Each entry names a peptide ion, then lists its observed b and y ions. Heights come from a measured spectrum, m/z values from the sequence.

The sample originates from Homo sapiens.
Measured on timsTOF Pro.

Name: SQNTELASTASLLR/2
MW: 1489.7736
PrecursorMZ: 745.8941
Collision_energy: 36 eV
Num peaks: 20
216.098 999 b(2)
288.203 309 y(2)
330.141 631 b(3)
401.287 212 y(3)
431.188 603 b(4)
488.319 354 y(4)
559.356 400 y(5)
560.231 488 b(5)
660.404 428 y(6)
673.315 345 b(6)
744.352 304 b(7)
747.436 810 y(7)
818.473 875 y(8)
931.557 778 y(9)
932.432 106 b(9)
1060.600 313 y(10)
1090.501 207 b(11)
1161.647 336 y(11)
1275.690 249 y(12)
1316.669 285 b(13)

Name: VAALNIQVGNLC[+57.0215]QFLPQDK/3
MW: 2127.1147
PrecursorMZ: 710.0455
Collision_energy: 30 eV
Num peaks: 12
262.140 122 y(2)
469.277 243 b(5)
487.251 999 y(4)
582.361 455 b(6)
600.335 410 y(5)
709.858 864 y(12)^2+
710.420 416 b(7)
747.404 410 y(6)
809.488 551 b(8)
875.462 333 y(7)
1035.493 416 y(8)
1093.636 218 b(11)

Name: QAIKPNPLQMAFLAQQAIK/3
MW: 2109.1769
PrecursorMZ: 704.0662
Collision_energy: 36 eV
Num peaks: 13
313.187 999 b(3)
331.234 494 y(3)
587.351 357 y(5)
658.388 422 y(6)
670.363 125 b(12)^2+
762.424 315 b(14)^2+
771.472 303 y(7)
862.515 208 b(8)
899.506 714 y(16)^2+
918.541 238 y(8)
989.578 125 y(9)
990.573 125 b(9)
991.566 357 y(18)^2+

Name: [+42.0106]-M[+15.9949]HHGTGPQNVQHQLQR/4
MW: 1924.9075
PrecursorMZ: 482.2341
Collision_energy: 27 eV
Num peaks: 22
232.589 646 b(3)^2+
327.112 823 b(2)
405.222 639 y(6)^2+
416.262 580 y(3)
452.690 536 b(8)^2+
454.757 411 y(7)^2+
464.171 309 b(3)
509.712 800 b(9)^2+
511.778 683 y(8)^2+
521.193 375 b(4)
544.320 867 y(4)
559.246 441 b(10)^2+
622.240 206 b(5)
624.334 845 y(10)^2+
679.262 507 b(6)
681.379 999 y(5)
809.438 624 y(6)
812.376 367 b(14)^2+
904.373 507 b(8)
908.506 66 y(7)
1022.549 500 y(8)
1150.608 382 y(9)

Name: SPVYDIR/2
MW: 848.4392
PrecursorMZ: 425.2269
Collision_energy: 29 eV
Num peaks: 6
288.203 555 y(2)
403.230 283 y(3)
447.224 275 b(4)
566.293 999 y(4)
665.362 338 y(5)
762.414 155 y(6)

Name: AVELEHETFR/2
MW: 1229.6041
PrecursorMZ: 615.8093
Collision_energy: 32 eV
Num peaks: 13
300.155 856 b(3)
322.187 761 y(2)
413.239 742 b(4)
423.235 190 y(3)
542.282 495 b(5)
552.278 923 y(4)
679.341 875 b(6)
689.337 999 y(5)
808.384 657 b(7)
818.379 561 y(6)
909.431 361 b(8)
931.463 647 y(7)
1060.506 676 y(8)

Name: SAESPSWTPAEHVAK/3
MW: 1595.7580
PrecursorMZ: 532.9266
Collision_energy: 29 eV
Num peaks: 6
317.218 999 y(3)
376.208 601 y(7)^2+
559.236 97 b(6)
654.357 956 y(6)
751.410 881 y(7)
852.457 537 y(8)

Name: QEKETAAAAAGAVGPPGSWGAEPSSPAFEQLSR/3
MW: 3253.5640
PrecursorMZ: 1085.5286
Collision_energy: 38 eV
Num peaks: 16
415.206 622 b(8)^2+
486.243 999 b(10)^2+
503.294 688 y(4)
616.294 726 b(5)
676.844 669 b(15)^2+
687.331 688 b(6)
779.405 641 y(6)
947.495 537 y(8)
954.466 980 b(21)^2+
971.479 584 b(10)
1000.479 839 y(19)^2+
1028.990 707 y(20)^2+
1142.553 707 y(23)^2+
1198.606 519 b(13)
1218.611 424 y(11)
1255.628 990 b(14)

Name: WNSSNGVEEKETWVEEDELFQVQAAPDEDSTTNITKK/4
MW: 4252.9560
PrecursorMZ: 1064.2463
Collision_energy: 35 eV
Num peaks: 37
301.130 384 b(2)
376.255 620 y(3)
388.162 263 b(3)
446.759 615 y(8)^2+
475.194 428 b(4)
489.340 384 y(4)
589.237 450 b(5)
674.833 445 y(12)^2+
681.302 620 b(12)^2+
710.352 577 y(13)^2+
745.326 280 b(7)
774.342 812 b(13)^2+
809.900 401 y(15)^2+
823.876 296 b(14)^2+
859.434 999 y(16)^2+
874.369 379 b(8)
888.397 406 b(15)^2+
923.463 736 y(17)^2+
952.919 126 b(16)^2+
996.997 461 y(18)^2+
1003.412 230 b(9)
1007.537 423 y(9)
1010.432 642 b(17)^2+
1053.539 346 y(19)^2+
1074.953 620 b(18)^2+
1131.506 450 b(10)
1175.574 247 y(21)^2+
1205.030 445 b(20)^2+
1240.095 456 y(22)^2+
1269.059 209 b(21)^2+
1304.617 307 y(23)^2+
1318.593 483 b(22)^2+
1348.659 346 y(12)
1354.151 263 y(24)^2+
1447.191 346 y(25)^2+
1453.659 230 b(25)^2+
1618.792 214 y(15)

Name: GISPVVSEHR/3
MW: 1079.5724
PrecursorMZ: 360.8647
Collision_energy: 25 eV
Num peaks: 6
258.145 890 b(3)
312.178 999 y(2)
441.220 945 y(3)
528.253 803 y(4)
627.321 912 y(5)
726.389 640 y(6)